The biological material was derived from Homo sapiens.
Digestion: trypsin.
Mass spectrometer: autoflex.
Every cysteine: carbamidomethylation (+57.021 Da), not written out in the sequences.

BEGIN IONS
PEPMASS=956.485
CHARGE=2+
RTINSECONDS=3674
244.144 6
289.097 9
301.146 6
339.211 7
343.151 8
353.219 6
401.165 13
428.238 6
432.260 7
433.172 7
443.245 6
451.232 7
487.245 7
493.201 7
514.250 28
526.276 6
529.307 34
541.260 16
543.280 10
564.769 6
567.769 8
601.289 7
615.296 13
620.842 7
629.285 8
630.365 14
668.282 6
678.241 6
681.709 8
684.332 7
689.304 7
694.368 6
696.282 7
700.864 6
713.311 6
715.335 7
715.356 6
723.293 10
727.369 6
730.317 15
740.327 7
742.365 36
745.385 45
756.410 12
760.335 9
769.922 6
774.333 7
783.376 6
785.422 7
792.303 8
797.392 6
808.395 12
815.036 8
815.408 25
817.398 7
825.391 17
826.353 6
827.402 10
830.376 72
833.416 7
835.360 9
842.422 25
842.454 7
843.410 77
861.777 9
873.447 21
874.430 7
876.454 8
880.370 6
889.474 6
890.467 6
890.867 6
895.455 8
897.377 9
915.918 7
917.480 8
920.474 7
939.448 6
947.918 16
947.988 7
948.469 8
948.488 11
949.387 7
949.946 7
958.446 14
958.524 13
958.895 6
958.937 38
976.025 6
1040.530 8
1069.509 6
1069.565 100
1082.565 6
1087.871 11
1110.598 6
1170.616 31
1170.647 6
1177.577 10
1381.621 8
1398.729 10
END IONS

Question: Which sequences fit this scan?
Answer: DLN(deam)GIDLTPVQDTPVASR [0.95]

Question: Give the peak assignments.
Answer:
m/z 244.144: y2-H2O+
m/z 401.165: b4+
m/z 432.260: y4+
m/z 514.250: b5+
m/z 526.276: y10-H2O++
m/z 529.307: y5+
m/z 541.260: internal PVQDT
m/z 601.289: a6+
m/z 629.285: b6+
m/z 630.365: y6+
m/z 727.369: y7-H2O+
m/z 742.365: b7+
m/z 745.385: y7+
m/z 756.410: y14++
m/z 825.391: b8-H2O+
m/z 833.416: y16-H2O++
m/z 842.422: y16++
m/z 843.410: b8+
m/z 873.447: y8+
m/z 890.467: y17-NH3++
m/z 947.988: p-NH3++
m/z 948.488: p-NH3++ isotope
m/z 1069.565: y10+
m/z 1170.616: y11+
m/z 1398.729: y13+

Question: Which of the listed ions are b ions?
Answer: b4, b5, b6, b7 and b8.

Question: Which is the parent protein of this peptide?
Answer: Axin interactor, dorsalization-associated protein (AIDA, Q96BJ3), residues 195 to 212.